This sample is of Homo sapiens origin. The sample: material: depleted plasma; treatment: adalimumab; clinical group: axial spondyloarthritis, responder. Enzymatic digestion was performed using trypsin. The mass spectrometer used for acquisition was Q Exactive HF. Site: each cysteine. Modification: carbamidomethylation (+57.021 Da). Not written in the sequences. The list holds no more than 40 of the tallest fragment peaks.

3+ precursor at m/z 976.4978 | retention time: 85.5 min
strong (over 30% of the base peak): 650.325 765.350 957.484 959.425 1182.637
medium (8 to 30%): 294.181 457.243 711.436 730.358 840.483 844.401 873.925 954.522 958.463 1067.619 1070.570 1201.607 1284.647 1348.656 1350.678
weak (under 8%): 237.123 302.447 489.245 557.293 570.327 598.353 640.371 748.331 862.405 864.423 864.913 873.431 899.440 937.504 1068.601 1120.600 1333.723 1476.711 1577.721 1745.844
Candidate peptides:
- GLIKDALENIDPATQM(ox)MILNCIYFK (95%)
PTMs: oxidation on M16; Formula: C130H211N31O39S3; Mass error: +2.5 ppm; Explained intensity: 49%; Bond coverage: 16 of 24; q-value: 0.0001; Source protein: Heparin cofactor 2 (SERPIND1, P05546); Position in protein: 272-296; Species: Homo sapiens; Residues the ladder does not order: G1-A6, P12-T14, F24-K25
Matched peaks:
b11 1182.637
y7 957.484
y8 1070.570
y6 844.401
y9 1201.607
y2 294.181
y3 457.243
b10 1067.619
y10 1348.656
y5 730.358
y10-CH4SO 1284.647
b9 954.522
b7 711.436
b8 840.483
y14^2 iso1 873.925
y14-H2O^2 864.423
b6 598.353
y11 1476.711
y14^2 873.431
y14 1745.844
y14-NH3^2 864.913
y4 570.327
b9-NH3 937.504